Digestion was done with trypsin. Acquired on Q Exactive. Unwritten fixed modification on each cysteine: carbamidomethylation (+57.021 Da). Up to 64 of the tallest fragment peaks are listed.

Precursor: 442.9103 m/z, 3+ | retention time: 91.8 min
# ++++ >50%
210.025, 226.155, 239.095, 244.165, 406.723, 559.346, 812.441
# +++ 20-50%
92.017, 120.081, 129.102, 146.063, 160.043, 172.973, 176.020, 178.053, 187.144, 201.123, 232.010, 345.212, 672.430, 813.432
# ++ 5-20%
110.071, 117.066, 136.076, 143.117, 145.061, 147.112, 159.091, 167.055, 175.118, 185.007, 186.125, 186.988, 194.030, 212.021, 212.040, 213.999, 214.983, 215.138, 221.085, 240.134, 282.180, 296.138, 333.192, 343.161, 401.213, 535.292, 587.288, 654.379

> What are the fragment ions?
175.12 is y1 +R, 401.21 is y3 +PE, 587.29 is y4 +W, 812.44 is y6 +PK, 406.72 is y6^2+, 535.29 is y9^2+ +GSI, 145.06 is b2 +SG, 240.13 is b3-H2O, 117.07 is a2, 159.09 is Imm-W

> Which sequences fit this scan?
SGLGSIPKWPER
Estimated confidence: near certain
Alternatives: none found